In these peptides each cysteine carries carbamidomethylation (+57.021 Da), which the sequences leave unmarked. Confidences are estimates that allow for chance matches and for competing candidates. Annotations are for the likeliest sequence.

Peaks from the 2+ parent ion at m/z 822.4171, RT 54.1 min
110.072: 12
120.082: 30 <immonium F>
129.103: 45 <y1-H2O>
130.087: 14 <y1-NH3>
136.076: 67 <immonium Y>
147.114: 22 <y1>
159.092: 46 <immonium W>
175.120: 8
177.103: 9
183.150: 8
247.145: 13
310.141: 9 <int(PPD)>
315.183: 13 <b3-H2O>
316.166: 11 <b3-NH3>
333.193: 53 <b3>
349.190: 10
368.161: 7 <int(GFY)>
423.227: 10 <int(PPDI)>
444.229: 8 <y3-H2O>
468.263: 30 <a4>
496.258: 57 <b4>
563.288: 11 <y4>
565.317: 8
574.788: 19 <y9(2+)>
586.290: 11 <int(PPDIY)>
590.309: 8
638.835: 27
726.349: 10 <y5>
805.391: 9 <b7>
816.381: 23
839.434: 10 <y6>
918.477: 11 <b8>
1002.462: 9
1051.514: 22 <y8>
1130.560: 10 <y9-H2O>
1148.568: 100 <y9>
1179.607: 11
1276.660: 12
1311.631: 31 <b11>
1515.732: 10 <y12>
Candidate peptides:
1. KGFYPPDIYTEWK (very strong, 99%)
Mods: none | Molecular formula: C81H110N16O21 | Calculated mass: 1642.8031 Da | Error: +10.0 ppm | Intensity explained: 81% | Bonds covered: 9 of 12 | Residues whose order the peaks leave open: G2-F3, P6-D7, T10-E11

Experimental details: Material from Homo sapiens was analysed. Protease used: trypsin. Fragmentation was carried out by HCD, with Q Exactive as the instrument.